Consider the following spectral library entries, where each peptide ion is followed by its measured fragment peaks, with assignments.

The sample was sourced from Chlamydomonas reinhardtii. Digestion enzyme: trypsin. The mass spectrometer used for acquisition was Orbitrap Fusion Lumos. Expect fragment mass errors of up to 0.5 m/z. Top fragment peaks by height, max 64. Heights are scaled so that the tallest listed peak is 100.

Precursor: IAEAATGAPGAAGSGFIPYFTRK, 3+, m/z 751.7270
157.06|20(a2) 185.07|29(b2) 201.04|12 212.12|7 226.09|16 233.17|9 272.12|22 297.15|9 298.20|7 301.15|7
314.14|13(b3) 315.27|9 343.19|9(b8++) 354.15|12 376.18|17 384.22|6 385.22|8(b4) 404.25|9(y3) 406.21|9(y6++) 412.21|7
615.32|8 617.39|7 645.33|10 659.32|14 667.34|10(b8-H2O) 683.42|17 714.40|15(y5) 716.06|12 730.36|6 744.00|8
758.41|11 759.38|7 784.94|43(y15++) 785.43|49 785.95|15 786.42|14 794.50|9(y6-NH3) 795.51|7 797.36|12 797.86|7
798.43|7 811.49|100(y6) 812.50|37(y6 M+1) 842.42|7 854.85|12 855.49|9 899.53|10(y18++) 924.55|11(y7) 925.54|8 935.24|7(y19++)
936.50|9 937.00|8 1043.61|8 1128.63|16(y9) 1129.63|10(y9 M+1) 1215.67|13(y10) 1216.67|9(y10 M+1) 1272.71|24(y11) 1273.74|18(y11 M+1) 1343.74|21(y12)
1344.75|16(y12 M+1) 1568.85|17(y15) 1569.82|26 1570.78|7
Match probability: 0.99